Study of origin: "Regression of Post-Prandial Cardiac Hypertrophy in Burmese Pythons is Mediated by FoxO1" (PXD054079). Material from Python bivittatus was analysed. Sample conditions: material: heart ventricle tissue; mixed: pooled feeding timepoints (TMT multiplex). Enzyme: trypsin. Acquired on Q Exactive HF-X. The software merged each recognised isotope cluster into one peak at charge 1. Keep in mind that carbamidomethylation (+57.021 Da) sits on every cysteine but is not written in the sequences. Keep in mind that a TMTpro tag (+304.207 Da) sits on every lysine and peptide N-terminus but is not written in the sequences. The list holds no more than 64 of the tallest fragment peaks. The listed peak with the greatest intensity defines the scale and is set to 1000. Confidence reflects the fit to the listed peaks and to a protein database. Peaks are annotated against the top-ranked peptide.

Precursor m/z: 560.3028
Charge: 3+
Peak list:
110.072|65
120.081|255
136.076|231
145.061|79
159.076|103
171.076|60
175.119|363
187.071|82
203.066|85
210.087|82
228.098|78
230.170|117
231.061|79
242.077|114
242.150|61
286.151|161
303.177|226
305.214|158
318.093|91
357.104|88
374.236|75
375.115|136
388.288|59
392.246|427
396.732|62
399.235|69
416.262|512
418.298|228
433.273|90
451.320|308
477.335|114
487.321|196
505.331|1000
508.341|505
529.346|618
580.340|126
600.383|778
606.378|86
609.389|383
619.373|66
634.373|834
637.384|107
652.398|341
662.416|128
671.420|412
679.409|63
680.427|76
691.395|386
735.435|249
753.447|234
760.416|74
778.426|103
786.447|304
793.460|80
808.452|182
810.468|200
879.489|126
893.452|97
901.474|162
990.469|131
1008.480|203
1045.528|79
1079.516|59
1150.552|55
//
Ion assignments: y1 at 175.119, y2 at 303.177, y3 at 416.262, y4 at 529.346, y5 at 600.383, y6 at 671.420, y7 at 786.447, y8 at 901.474, y10 at 1045.528, b1 at 392.246, b2 at 505.331, b3 at 634.373, b4 at 691.395, b5 at 778.426, b6 at 893.452, b7 at 1008.480, b8 at 1079.516, b9 at 1150.552, y2-NH3 at 286.151, y3-NH3 at 399.235, b2-H2O at 487.321, b5-H2O at 760.416, b7-H2O at 990.469, a2 at 477.335, a3 at 606.378, GS internal at 145.061, EG-CO internal at 159.076, EG internal at 187.071, SD internal at 203.066, DD internal at 231.061, LQ internal at 242.150, SDD internal at 318.093, GSDD internal at 375.115, cleaved tag at 305.214
Likeliest peptide: SLEGSDDAALLQR
Confidence: high
Mods: only the fixed ones; Calculated mass: 1677.8858 Da; Cleavages seen: 12 of 12; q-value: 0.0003; From protein: Dystrophin-like (LOC103067136, A0A9F2RDY5); Residues: 36-48; Protein's organism: Python bivittatus; Neutral mass: 1677.887 Da